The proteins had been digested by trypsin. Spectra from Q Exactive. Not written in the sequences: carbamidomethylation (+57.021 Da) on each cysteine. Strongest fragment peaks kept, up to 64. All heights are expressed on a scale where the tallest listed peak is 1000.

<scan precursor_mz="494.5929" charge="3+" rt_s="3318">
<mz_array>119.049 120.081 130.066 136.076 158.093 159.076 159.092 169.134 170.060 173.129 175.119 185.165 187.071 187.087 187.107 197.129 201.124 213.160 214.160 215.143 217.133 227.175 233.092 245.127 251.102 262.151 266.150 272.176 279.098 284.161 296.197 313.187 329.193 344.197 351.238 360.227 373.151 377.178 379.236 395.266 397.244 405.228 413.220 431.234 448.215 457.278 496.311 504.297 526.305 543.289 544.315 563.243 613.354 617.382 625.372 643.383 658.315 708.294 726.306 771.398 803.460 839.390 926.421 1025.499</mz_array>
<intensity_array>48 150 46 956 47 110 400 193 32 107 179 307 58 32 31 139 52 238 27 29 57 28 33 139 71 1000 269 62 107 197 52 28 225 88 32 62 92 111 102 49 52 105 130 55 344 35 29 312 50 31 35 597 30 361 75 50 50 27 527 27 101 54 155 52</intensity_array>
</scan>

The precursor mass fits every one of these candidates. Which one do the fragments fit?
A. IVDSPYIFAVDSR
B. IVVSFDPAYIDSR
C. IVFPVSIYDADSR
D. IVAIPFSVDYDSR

Chosen: C (IVFPVSIYDADSR). Matched fragment ions of the b and y series: 4 for A, 4 for B, 13 for C and 4 for D.

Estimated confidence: 99%
Peaks accounted for: 175.119 y1, 262.151 y2, 377.178 y3, 448.215 y4, 563.243 y5, 726.306 y6, 839.390 y7, 926.421 y8, 1025.499 y9, 213.160 b2, 360.227 b3, 457.278 b4, 643.383 b6, 158.093 y1-NH3, 245.127 y2-NH3, 708.294 y6-H2O, 625.372 b6-H2O, 185.165 a2, 159.076 internal-DA-CO, 169.134 internal-PV-CO, 173.129 internal-SI-CO, 187.071 internal-DA, 187.107 internal-VS, 197.129 internal-PV, 201.124 internal-SI, 251.102 internal-YD-CO, 266.150 internal-PVS-H2O, 279.098 internal-YD, 284.161 internal-PVS, 344.197 internal-VFP, 397.244 internal-PVSI, 120.081 immonium F, 136.076 immonium Y